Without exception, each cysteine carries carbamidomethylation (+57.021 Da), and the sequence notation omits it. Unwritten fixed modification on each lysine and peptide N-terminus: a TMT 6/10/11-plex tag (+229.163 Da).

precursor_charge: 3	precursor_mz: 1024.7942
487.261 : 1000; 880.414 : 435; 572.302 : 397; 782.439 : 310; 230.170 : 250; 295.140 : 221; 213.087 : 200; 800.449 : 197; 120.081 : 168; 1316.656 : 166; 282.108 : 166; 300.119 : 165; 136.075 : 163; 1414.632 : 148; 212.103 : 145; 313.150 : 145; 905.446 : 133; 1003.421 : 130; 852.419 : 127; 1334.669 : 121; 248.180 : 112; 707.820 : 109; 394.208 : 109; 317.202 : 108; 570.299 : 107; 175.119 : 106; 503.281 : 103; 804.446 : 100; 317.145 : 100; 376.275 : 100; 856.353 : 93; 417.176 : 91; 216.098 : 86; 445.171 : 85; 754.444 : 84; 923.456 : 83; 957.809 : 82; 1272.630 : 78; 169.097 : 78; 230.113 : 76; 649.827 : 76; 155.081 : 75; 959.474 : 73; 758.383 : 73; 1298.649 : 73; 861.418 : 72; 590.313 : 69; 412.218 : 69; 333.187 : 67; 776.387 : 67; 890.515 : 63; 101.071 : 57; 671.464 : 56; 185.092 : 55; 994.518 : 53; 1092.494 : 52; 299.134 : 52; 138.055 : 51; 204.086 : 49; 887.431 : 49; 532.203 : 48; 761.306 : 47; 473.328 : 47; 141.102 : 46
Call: SWS(+79.97)PLPDSYSQTPGGTVFSTT(+79.97)PGGTR (prob. 0.85); else none of these (prob. 0.15)
Mods: phosphorylation on S3 and phosphorylation on T21; Theoretical neutral mass: 3071.3518 Da; Intensity explained: 70%; Backbone bonds with an ion: 10 of 25; Protein's organism: Danio rerio; Stretches of unproven order: S3-L5, P6-D7, S8-T12, P13-V17, S19-T21, P22-G23, G24-T25
Peak assignments:
487.261 : 1000 (y5); 880.414 : 435 (b5); 572.302 : 397 (b3-H3PO4); 782.439 : 310 (b5-H3PO4); 230.170 : 250 (whole tag); 295.140 : 221 (?); 213.087 : 200 (PD internal); 800.449 : 197 (?); 120.081 : 168 (F immonium); 1316.656 : 166 (y14-H3PO4); 282.108 : 166 (PDS-H2O internal); 300.119 : 165 (PDS internal); 136.075 : 163 (Y immonium); 1414.632 : 148 (y14); 212.103 : 145 (PGG internal); 313.150 : 145 (TPGG internal); 905.446 : 133 (y9-H3PO4); 1003.421 : 130 (y9); 852.419 : 127 (a5); 1334.669 : 121 (?); 248.180 : 112 (?); 707.820 : 109 (y14++); 394.208 : 109 (?); 317.202 : 108 (b1); 570.299 : 107 (y6-H3PO4); 175.119 : 106 (y1); 503.281 : 103 (b2); 804.446 : 100 (?); 317.145 : 100 (SQT internal); 376.275 : 100 (?); 856.353 : 93 (y8); 417.176 : 91 (?); 216.098 : 86 (SQ internal); 445.171 : 85 (?); 754.444 : 84 (?); 923.456 : 83 (?); 957.809 : 82 (?); 1272.630 : 78 (?); 169.097 : 78 (?); 230.113 : 76 (QT internal); 649.827 : 76 (?); 155.081 : 75 (PG internal); 959.474 : 73 (?); 758.383 : 73 (y8-H3PO4); 1298.649 : 73 (?); 861.418 : 72 (?); 590.313 : 69 (?); 412.218 : 69 (PGGTV internal); 333.187 : 67 (y3); 776.387 : 67 (?); 890.515 : 63 (?); 101.071 : 57 (Q immonium); 671.464 : 56 (?); 185.092 : 55 (PD-CO internal); 994.518 : 53 (b7-H3PO4); 1092.494 : 52 (b7); 299.134 : 52 (SQT-H2O internal); 138.055 : 51 (?); 204.086 : 49 (?); 887.431 : 49 (?); 532.203 : 48 (?); 761.306 : 47 (?); 473.328 : 47 (?); 141.102 : 46 (?)

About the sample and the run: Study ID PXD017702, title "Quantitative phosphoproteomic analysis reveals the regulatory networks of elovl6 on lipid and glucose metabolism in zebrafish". Sample origin: Danio rerio. Sample details: material: liver; extract: IMAC phosphopeptide enrichment; tmt mix: wild type and elovl6 knockout livers. Proteolytic enzyme: trypsin. The fragmentation method was HCD, and the measurements were made on Q Exactive Plus.